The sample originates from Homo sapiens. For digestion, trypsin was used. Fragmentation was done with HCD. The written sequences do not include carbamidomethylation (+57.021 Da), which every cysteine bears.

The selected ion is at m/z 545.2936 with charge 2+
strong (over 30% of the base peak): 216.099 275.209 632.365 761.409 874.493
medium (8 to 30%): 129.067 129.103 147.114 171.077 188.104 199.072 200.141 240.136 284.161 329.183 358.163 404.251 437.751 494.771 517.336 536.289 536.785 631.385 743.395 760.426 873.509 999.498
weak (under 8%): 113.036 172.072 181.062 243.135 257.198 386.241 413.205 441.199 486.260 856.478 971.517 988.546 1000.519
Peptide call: TNLEN(deam)LEKK [firm]
Mods: deamidation on N5
Elemental formula: C46H80N12O18
Calculated mass: 1088.5714 Da
Mass error: +1.2 ppm
Source protein: V-type proton ATPase subunit C 2 (ATP6V1C2, Q8NEY4)
Observed mass: 1088.573 Da
Stretches of unproven order: none
Interpreted peaks: 216.099 [b(2)] | 874.493 [y(7)] | 761.409 [y(6)] | 632.365 [y(5)] | 275.209 [y(2)] | 129.103 [y(1)-H2O] | 536.785 [p-NH3(2+)] | 494.771 [y(8)(2+)] | 517.336 [y(4)] | 743.395 [y(6)-H2O] | 147.114 [y(1)] | 329.183 [b(3)] | 536.289 [p-H2O(2+)] | 437.751 [y(7)(2+)] | 199.072 [b(2)-NH3] | 188.104 [a(2)] | 404.251 [y(3)] | 358.163 [int. LEN(deam)] | 486.260 [y(8)-NH3(2+)] | 243.135 [int. LE] | 386.241 [y(3)-H2O] | 971.517 [y(8)-NH3] | 441.199 [b(4)-NH3] | 257.198 [y(2)-H2O] | 856.478 [y(7)-H2O] | 988.546 [y(8)]